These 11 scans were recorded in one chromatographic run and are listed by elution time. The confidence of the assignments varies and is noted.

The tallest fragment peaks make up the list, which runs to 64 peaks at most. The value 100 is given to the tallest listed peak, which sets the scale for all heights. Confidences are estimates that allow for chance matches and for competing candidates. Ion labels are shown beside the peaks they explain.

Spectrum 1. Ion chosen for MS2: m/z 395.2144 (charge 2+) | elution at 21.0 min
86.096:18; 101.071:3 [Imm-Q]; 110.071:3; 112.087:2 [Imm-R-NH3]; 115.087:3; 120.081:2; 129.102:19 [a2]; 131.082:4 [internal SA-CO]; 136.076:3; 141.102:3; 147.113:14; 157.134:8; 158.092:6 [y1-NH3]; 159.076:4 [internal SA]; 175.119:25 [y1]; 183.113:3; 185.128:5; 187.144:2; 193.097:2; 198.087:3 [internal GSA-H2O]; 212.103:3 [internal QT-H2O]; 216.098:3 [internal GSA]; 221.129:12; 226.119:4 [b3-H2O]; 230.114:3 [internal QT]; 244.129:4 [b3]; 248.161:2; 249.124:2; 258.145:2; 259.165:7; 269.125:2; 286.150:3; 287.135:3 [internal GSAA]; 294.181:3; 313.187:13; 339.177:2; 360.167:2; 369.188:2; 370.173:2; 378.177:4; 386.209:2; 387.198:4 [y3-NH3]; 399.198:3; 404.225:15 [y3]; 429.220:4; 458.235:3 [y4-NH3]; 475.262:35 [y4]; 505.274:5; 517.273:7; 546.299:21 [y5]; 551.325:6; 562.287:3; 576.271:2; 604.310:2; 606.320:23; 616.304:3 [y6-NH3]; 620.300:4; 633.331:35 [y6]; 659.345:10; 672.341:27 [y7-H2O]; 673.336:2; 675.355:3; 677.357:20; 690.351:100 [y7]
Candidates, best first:
* VGSAAQTR 0.85
* anything else 0.15
Precursor error: +0.2 ppm | Backbone bonds with an ion: 6 of 7

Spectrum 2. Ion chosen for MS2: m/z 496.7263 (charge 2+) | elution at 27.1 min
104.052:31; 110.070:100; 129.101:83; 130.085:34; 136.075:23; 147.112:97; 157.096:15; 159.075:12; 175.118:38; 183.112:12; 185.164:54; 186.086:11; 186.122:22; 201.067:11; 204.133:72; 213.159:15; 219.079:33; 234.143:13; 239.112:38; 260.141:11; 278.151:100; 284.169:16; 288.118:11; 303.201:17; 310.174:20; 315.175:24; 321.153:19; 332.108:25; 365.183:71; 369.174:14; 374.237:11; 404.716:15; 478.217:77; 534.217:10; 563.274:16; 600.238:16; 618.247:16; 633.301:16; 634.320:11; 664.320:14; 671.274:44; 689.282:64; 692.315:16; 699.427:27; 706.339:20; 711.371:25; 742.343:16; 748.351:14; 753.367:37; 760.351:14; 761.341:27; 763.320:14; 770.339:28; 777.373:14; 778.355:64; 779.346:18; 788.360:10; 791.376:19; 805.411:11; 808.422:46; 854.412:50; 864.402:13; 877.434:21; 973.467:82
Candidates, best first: no confident match

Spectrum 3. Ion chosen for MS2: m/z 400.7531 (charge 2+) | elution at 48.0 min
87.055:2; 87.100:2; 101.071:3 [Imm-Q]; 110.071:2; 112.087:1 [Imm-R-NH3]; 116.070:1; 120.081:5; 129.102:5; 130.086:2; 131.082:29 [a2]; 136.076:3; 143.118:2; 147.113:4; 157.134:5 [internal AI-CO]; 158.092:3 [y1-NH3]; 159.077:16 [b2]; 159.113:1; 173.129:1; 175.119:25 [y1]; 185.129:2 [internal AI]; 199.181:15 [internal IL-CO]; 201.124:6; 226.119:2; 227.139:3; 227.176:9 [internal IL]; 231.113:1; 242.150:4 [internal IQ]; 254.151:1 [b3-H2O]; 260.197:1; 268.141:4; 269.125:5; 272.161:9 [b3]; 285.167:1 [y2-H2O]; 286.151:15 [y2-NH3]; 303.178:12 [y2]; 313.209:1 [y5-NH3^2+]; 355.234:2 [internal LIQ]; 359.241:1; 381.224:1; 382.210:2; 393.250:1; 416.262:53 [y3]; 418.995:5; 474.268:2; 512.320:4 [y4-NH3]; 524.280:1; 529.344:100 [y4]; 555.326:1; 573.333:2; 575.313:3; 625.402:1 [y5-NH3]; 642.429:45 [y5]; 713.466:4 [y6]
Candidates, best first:
* SAILIQR 0.95
Precursor error: +0.1 ppm | Backbone bonds with an ion: 6 of 6 | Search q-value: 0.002

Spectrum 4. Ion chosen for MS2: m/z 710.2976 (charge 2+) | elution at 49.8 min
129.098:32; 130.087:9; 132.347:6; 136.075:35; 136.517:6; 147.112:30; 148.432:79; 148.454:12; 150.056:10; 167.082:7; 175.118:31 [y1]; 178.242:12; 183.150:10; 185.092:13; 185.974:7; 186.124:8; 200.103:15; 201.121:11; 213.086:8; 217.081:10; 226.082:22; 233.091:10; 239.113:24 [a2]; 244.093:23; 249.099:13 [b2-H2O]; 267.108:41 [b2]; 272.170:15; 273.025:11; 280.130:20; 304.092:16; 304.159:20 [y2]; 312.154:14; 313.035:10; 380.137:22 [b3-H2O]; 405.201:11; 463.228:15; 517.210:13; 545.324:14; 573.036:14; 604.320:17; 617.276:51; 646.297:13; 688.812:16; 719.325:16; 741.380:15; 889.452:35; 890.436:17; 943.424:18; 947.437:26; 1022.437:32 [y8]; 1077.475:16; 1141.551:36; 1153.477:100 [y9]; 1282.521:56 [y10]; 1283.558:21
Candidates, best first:
* HEMEMSEIEER 0.90
Precursor error: +0.0 ppm | Backbone bonds with an ion: 5 of 10 | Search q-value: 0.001

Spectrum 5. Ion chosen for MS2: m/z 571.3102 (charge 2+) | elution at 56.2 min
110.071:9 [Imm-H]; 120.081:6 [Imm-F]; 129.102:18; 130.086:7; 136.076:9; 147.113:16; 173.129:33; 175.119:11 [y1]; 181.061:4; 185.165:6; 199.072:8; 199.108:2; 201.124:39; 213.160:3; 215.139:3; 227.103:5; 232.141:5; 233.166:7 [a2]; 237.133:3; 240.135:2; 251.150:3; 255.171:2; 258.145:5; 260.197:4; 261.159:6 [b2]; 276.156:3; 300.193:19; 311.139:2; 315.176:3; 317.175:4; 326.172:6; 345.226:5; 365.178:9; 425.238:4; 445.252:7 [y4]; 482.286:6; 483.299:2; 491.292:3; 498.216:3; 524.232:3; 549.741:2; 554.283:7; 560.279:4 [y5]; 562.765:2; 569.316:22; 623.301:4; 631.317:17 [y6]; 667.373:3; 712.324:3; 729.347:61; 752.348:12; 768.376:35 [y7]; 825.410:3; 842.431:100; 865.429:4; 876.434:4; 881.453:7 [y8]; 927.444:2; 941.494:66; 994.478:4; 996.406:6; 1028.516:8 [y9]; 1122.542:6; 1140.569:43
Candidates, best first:
* LFLHADGVNR 0.95
Precursor error: +1.6 ppm | Backbone bonds with an ion: 7 of 9 | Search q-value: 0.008
Further peaks fit a co-eluting peptide: SLVLC(cam)SHLGR, charge 2, m/z 571.31; its peaks: 201.124 -> b2 | 232.141 -> y2 | 300.193 -> b3 | 345.226 -> y3 | 482.286 -> y4 | 569.316 -> y5 | 729.347 -> y6 | 842.431 -> y7 | 941.494 -> y8

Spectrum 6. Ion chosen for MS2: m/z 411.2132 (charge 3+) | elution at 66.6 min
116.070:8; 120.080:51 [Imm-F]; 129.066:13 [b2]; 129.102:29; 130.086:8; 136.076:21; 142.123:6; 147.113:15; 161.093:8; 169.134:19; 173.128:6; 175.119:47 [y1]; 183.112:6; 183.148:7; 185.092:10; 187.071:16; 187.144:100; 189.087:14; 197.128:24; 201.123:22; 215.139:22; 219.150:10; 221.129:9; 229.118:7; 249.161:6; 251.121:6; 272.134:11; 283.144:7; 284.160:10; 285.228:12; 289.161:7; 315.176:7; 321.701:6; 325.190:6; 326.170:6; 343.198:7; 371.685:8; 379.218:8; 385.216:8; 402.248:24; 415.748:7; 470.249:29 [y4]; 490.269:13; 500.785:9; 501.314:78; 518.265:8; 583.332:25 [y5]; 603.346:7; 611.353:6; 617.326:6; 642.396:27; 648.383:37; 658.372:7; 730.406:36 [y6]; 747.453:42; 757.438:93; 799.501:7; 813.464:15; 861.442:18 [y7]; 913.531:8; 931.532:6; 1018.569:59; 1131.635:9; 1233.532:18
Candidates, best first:
* AGEIMFLGTHR 0.90
Precursor error: -0.1 ppm | Backbone bonds with an ion: 6 of 10 | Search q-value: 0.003

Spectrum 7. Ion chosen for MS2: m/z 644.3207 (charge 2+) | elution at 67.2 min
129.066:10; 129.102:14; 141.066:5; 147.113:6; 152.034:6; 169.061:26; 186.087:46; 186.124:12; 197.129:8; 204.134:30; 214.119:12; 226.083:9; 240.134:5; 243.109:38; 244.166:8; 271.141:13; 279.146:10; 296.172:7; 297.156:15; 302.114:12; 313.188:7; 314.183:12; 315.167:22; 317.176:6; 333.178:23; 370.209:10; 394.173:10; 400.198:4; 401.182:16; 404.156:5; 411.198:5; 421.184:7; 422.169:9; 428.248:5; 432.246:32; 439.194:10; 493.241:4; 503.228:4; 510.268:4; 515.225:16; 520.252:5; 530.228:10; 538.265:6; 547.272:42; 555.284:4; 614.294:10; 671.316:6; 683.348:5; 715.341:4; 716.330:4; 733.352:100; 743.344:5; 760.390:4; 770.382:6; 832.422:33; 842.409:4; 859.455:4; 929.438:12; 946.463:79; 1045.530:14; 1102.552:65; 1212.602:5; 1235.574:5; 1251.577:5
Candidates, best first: unassigned

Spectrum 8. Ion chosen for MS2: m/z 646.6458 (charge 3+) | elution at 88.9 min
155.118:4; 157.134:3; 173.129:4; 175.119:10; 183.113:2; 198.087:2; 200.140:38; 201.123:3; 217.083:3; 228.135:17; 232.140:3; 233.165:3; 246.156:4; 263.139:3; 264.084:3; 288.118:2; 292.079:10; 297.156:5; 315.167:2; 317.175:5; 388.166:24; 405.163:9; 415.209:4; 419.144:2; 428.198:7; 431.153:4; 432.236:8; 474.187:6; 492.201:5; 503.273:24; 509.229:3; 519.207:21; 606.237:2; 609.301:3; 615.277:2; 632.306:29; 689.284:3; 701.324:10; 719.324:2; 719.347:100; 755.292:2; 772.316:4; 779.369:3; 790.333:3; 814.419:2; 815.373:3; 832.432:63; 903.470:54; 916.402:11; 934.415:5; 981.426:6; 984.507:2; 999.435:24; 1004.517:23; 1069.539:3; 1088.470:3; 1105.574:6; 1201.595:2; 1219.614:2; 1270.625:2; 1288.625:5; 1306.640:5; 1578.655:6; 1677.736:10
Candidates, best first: unidentified

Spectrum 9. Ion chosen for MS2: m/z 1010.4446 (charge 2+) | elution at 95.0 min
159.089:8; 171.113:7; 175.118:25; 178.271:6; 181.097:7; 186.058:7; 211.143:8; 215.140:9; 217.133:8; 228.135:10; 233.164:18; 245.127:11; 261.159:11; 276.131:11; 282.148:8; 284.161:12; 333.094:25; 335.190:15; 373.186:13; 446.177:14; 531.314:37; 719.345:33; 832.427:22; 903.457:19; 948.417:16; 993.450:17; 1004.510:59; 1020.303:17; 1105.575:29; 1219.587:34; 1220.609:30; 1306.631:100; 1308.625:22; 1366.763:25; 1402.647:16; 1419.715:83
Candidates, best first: no peptide assigned

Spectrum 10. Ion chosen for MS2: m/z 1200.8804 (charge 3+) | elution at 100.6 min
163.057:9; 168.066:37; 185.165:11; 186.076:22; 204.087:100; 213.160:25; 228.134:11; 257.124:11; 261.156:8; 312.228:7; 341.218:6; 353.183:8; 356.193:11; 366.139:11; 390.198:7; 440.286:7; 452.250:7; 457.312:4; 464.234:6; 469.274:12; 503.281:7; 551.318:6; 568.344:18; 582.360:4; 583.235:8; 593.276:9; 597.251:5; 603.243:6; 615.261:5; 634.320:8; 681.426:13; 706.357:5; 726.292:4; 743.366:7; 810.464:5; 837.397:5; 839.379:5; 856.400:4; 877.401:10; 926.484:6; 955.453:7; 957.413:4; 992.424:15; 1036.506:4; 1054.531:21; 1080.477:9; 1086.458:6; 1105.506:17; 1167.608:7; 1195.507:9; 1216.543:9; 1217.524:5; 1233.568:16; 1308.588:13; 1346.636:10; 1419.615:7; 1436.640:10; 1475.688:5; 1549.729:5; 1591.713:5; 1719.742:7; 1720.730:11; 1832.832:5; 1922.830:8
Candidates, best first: no peptide assigned

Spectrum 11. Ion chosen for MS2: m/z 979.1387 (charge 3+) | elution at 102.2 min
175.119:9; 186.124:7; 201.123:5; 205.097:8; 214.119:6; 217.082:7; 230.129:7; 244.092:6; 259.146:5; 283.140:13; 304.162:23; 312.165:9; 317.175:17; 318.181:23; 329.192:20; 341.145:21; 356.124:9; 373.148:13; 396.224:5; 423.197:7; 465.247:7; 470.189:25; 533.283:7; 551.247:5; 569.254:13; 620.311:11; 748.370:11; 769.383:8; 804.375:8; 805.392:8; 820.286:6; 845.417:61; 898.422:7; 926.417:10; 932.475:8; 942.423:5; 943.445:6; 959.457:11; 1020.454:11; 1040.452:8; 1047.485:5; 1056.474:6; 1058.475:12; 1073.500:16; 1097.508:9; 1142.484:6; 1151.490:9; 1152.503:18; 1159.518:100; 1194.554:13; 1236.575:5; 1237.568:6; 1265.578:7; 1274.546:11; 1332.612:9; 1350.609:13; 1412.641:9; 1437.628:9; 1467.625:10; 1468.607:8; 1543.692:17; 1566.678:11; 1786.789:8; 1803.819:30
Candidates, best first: no peptide assigned

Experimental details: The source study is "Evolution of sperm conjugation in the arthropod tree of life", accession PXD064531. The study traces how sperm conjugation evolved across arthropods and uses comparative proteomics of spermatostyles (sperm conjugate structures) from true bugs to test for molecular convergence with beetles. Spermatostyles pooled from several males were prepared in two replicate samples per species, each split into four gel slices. The enzyme used for digestion was trypsin. These spectra were measured on Orbitrap Fusion Lumos.